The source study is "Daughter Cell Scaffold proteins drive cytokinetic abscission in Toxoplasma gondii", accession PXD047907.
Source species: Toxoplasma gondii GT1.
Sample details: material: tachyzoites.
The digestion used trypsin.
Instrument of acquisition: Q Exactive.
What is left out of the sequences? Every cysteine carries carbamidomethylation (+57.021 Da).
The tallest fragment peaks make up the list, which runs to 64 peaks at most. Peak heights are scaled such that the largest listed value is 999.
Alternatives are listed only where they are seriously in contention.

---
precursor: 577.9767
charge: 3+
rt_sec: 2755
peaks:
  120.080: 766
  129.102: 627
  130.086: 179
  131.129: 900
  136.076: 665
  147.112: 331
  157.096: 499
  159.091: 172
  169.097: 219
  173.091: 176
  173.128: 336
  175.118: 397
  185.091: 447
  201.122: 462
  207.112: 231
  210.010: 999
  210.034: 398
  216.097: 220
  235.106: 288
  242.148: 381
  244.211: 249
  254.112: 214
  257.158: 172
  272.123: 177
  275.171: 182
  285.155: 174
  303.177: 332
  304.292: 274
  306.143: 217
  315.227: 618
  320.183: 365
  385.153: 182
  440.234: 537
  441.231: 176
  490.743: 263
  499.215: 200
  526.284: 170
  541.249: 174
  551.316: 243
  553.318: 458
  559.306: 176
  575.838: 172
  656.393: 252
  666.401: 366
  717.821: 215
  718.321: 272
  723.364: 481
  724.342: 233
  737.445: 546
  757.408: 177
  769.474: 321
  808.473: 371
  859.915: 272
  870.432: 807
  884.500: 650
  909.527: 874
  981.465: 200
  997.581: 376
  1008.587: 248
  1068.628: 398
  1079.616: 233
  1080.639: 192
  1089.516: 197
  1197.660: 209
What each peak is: 120.080: imm(F), 136.076: imm(Y), 157.096: a(2), 175.118: y(1), 185.091: b(2), 242.148: int. AAV, 254.112: b(3)-H2O, 272.123: b(3), 303.177: y(3), 306.143: int. YAA, 440.234: y(4), 553.318: y(5), 575.838: y(12)^2, 666.401: y(6), 724.342: b(7), 737.445: y(7), 808.473: y(8), 909.527: y(9), 1008.587: y(10), 1079.616: y(11)
Candidate: SPSFYAAVTAALIHGAR
Reliability: 99%
Next best: nothing close
Elemental formula: C79H122N22O22; Calculated monoisotopic mass: 1730.9104 Da; Precursor mass error: -1.2 ppm; Share of listed intensity explained: 36%; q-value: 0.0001; Protein's organism: Toxoplasma gondii; Neutral mass: 1730.908 Da; Order not fixed by the main ion series: S1-P2, F4-Y5, G15-A16